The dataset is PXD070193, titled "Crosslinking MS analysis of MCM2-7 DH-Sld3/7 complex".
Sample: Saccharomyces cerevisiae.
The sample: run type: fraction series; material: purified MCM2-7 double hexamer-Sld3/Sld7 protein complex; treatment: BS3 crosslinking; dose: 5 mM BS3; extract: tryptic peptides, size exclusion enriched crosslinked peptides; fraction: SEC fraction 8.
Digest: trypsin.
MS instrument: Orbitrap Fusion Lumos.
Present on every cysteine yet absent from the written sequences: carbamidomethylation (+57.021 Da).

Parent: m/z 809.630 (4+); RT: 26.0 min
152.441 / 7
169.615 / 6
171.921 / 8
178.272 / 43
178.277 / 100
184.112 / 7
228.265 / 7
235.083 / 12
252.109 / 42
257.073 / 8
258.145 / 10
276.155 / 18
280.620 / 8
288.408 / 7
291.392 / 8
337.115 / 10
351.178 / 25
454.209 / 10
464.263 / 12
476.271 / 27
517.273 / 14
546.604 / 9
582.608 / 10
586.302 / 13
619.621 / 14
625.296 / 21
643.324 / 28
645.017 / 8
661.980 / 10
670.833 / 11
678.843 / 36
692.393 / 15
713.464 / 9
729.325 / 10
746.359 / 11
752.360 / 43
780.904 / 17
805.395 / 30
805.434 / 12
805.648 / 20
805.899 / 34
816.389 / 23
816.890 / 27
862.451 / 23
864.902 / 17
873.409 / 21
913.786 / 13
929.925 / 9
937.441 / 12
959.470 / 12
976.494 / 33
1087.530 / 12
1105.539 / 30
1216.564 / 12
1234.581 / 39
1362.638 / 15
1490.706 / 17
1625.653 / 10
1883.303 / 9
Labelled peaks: y2 +EK at 276.155; y4 +SI at 476.271; y7 +SEI at 805.434; y8 +G at 862.451; y9 +N at 976.494; y10 +E at 1105.539; y11 +E at 1234.581; y12 +Q at 1362.638; y13 +Q at 1490.706; b2 +NH at 252.109; b3 +V at 351.178; b4 +I at 464.263; b11^2 at 586.302; b12^2 +N at 643.324; b13^2 +A at 678.843; b14^2 +M[Oxidation] at 752.360; b15^2 +Q at 816.389; b16^2 +N at 873.409; b16^3 at 582.608; b17^2 +Q at 937.441; b17^3 at 625.296; y2-H2O at 258.145; y9-NH3 at 959.470; y10-H2O at 1087.530; y11-H2O at 1216.564; b2-NH3 at 235.083; b16-NH3^2 at 864.902; b15^2 isotope at 816.890
Candidates, best first:
#1 NHVINIHTGNANAM[Oxidation]QNQQEENGSEISIEK (confident, 99%)
Modified residues: oxidation on M14
Molecular formula: C131H211N43O51S
Share of listed intensity explained: 55%
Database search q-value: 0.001
Taxon: Saccharomyces cerevisiae
Cleavage: one end was not made by the enzyme